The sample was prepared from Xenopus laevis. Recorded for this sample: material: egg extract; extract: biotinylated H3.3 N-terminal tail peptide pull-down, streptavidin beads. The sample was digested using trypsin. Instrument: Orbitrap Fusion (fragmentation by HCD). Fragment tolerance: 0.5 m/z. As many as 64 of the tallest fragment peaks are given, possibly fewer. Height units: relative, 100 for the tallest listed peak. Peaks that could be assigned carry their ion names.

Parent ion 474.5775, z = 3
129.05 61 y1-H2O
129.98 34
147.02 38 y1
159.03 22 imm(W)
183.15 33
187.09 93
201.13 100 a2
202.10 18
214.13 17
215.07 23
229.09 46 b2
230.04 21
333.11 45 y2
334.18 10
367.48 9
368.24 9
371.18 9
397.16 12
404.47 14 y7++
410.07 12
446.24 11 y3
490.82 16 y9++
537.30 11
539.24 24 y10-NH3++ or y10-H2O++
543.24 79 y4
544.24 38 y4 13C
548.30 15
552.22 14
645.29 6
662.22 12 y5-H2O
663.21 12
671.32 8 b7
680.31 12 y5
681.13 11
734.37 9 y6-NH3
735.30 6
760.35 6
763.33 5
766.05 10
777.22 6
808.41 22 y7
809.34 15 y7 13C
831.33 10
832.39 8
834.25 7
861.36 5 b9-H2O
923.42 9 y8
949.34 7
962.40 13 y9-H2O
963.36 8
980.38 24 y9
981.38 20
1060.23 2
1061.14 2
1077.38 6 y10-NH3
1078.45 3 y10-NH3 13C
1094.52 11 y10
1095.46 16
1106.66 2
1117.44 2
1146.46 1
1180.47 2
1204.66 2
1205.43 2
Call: IDVNGDGAHPLWK - 99%
Formula: C64H96N18O19
Calculated monoisotopic mass: 1420.7099 Da
Error: +0.5 ppm